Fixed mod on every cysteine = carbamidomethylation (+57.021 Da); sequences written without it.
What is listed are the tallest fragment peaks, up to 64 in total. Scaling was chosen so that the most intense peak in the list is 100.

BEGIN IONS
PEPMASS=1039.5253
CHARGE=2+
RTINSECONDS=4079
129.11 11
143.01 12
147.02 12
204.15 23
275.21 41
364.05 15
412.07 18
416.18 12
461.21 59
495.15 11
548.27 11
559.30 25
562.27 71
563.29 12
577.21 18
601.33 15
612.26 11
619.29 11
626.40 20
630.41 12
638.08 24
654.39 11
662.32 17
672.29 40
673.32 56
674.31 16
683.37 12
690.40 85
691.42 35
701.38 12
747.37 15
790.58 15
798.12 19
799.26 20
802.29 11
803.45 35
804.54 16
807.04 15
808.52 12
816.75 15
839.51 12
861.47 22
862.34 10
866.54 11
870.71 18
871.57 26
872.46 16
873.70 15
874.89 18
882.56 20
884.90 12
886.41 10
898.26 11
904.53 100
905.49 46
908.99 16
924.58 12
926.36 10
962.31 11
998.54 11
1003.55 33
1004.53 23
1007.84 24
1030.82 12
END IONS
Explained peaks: {"147.02": "y1 +K", "204.15": "y2 +G", "275.21": "y3 +A", "461.21": "y5 +GE", "562.27": "y6 +T", "690.40": "y7 +Q", "803.45": "y8 +I", "904.53": "y9 +T", "1003.55": "y10 +V", "882.56": "y17^2+", "143.01": "b2 +AA", "577.21": "b6", "747.37": "b8 +LG", "861.47": "b9 +N", "129.11": "y1-H2O", "672.29": "b7-H2O", "662.32": "a7", "559.30": "b6-H2O or y11^2+", "1030.82": "p-H2O^2+", "563.29": "y6 M+1", "691.42": "y7 M+1", "804.54": "y8 M+1", "862.34": "b9 M+1", "905.49": "y9 M+1", "1004.53": "y10 M+1"}
Call: AAATDM[Oxidation]LGNTLVTIQTGEAGK
Match confidence: 99%
Next best: none found
Modified residues: oxidation on M6 | Molecular formula: C86H148N24O33S | Calculated monoisotopic mass: 2077.0361 Da | Intensity explained: 57% | Source protein: Succinate--CoA ligase [ADP-forming] subunit beta (sucC, A0A7Y7URV4) | Measured neutral mass: 2077.036 Da

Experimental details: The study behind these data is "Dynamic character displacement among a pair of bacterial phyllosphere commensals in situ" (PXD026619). Species listed for the study: Rhizobium sp. Leaf68 and Sphingomonas sp. Leaf257. Protease for the digest: trypsin. Instrument = Orbitrap Fusion; fragmentation = HCD. Expect fragment mass errors of up to 0.5 m/z.